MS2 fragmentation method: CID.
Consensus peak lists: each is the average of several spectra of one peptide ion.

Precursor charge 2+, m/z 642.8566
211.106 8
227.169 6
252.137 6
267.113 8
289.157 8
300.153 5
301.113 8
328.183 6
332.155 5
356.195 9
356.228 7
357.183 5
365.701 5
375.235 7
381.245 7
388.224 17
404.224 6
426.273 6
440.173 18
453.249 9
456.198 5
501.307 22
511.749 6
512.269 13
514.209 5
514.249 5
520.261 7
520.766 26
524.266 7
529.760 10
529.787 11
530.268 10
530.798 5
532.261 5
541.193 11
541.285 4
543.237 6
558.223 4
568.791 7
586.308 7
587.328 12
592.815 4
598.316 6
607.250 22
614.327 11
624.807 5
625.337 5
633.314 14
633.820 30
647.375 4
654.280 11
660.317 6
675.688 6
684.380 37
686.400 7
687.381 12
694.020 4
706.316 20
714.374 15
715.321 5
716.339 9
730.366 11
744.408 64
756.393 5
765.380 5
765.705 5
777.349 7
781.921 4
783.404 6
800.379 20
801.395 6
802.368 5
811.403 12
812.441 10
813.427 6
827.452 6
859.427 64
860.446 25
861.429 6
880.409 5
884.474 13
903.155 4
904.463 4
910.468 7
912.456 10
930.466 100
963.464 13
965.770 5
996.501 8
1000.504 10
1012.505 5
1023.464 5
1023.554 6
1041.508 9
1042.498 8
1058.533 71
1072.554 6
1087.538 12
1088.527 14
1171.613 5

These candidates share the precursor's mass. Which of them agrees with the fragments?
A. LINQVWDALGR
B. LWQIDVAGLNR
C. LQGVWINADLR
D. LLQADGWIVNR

D - LLQADGWIVNR. Matched b and y fragment ions: 5 for A, 4 for B, 2 for C and 15 for D.

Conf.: firm
Interpreted peaks: 289.157 is y2, 388.224 is y3, 501.307 is y4, 687.381 is y5, 744.408 is y6, 859.427 is y7, 930.466 is y8, 1058.533 is y9, 529.760 is y9^2, 1171.613 is y10, 586.308 is y10^2, 227.169 is b2, 426.273 is b4, 541.285 is b5, 598.316 is b6, 912.456 is y8-H2O, 1041.508 is y9-NH3, 520.766 is y9-H2O^2, 524.266 is b5-NH3, 357.183 is GWI internal, 530.268 is y9^2 iso1, 1042.498 is y9-NH3 iso1